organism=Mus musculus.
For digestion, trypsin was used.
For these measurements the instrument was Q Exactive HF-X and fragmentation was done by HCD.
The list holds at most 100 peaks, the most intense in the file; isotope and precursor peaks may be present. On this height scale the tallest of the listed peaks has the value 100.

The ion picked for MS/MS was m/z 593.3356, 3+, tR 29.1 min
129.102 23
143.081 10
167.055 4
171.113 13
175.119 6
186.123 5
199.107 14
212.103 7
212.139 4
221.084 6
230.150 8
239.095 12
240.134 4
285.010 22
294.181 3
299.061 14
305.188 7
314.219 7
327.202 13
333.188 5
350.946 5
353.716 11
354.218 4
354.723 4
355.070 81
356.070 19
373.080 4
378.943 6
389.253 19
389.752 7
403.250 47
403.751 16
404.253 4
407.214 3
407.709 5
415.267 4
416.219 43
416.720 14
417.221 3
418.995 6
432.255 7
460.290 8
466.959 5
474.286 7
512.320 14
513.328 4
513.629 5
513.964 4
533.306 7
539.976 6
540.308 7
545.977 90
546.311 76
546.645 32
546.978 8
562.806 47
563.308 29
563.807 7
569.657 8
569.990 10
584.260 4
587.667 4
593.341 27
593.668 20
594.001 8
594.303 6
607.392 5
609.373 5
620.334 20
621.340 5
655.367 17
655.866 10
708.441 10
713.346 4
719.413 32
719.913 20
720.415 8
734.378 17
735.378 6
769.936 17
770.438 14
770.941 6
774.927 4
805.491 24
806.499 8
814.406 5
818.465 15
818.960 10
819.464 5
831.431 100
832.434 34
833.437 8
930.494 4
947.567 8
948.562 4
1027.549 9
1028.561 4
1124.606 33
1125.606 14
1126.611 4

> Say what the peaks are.
831.431 → y8
545.977 → y16 3+
546.311 → y16 3+ iso1
562.806 → y11 2+
416.219 → y8 2+
832.434 → y8 iso1
1124.606 → y11
546.645 → y16 3+ iso2
719.413 → y14 2+
563.308 → y11 2+ iso1
719.913 → y14 2+ iso1
620.334 → y6
655.367 → y13 2+
734.378 → y7
769.936 → y15 2+
818.465 → y16 2+
770.438 → y15 2+ iso1
199.107 → internal PT
512.320 → internal PTKGK
416.720 → y8 2+ iso1
1125.606 → y11 iso1
171.113 → internal PT-CO
327.202 → internal PTK
818.960 → y16 2+ iso1
655.866 → y13 2+ iso1
143.081 → b2
569.990 → y17 3+ iso1
1027.549 → y10
569.657 → y17 3+
720.415 → y14 2+ iso2
833.437 → y8 iso2
546.978 → y16 3+ iso3
947.567 → b10
230.150 → internal TK
432.255 → y4
563.807 → y11 2+ iso2
314.219 → internal KGK
533.306 → y5
212.103 → internal PN
474.286 → b10 2+
735.378 → y7 iso1
770.941 → y15 2+ iso2
175.119 → y1
333.188 → y3
407.709 → y8-NH3 2+
621.340 → y6 iso1
186.123 → internal KG
609.373 → internal PTKGKP
513.629 → y15 3+
819.464 → y16 2+ iso2
814.406 → y8-NH3
415.267 → internal TKGK
1126.611 → y11 iso2
948.562 → b10 iso1
513.964 → y15 3+ iso1
212.139 → a3
1028.561 → y10 iso1
513.328 → internal PTKGK iso1
930.494 → y9
240.134 → b3
294.181 → internal PPV
407.214 → y8-H2O 2+
417.221 → y8 2+ iso2

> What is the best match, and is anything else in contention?
AAPTKGKPPVPNSTVSAR
Chance of being right: 0.99